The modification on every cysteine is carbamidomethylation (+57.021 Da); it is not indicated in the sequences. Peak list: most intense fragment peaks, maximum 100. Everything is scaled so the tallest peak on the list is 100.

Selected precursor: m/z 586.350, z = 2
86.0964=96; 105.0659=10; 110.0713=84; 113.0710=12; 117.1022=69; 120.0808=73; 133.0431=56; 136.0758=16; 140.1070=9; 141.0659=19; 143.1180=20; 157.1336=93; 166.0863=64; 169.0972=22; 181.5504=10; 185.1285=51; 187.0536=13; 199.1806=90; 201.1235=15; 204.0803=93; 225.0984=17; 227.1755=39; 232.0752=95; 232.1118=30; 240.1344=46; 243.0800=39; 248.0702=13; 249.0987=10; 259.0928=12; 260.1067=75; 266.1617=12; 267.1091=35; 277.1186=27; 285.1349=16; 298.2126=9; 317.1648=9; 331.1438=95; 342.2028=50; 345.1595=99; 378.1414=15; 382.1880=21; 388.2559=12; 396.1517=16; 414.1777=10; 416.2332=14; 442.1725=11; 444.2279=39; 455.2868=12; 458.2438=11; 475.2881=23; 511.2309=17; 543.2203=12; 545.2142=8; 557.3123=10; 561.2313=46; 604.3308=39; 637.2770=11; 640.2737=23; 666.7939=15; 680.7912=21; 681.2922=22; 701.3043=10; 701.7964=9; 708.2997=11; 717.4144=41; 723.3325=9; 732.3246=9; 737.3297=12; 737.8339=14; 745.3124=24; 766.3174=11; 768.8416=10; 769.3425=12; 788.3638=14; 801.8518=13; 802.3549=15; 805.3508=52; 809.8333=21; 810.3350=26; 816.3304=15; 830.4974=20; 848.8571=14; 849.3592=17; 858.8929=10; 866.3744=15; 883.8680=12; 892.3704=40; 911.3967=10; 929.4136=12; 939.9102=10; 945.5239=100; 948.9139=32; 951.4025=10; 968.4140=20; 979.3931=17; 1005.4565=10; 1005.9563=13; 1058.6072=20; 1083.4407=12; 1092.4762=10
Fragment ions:
388.26: y3
604.33: y5
717.41: y6
830.50: y7
1058.61: y9
342.20: b3
455.29: b4
201.12: a2
86.10: imm(L/I)
Sequences that fit: {"LDILISELQK": 0.60, "LIDLISELQK": 0.25}
Neutral mass: 1170.685 Da

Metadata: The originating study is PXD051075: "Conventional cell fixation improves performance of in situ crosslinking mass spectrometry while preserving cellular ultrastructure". Species in the dataset: Escherichia coli and Homo sapiens. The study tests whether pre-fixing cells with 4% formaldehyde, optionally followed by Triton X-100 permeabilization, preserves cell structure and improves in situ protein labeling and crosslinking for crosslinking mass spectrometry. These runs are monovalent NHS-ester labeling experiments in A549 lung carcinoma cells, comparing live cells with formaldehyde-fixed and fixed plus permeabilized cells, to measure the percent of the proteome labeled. Recorded for this sample: strain: A549; material: cells; treatment: no fixation; dose: 1 mM labeling reagent; time: 30 min labeling; medium: Ham's F-12K with 10% FBS. The digest was prepared with trypsin. Instrument used: Orbitrap Eclipse. Fragmentation used: HCD.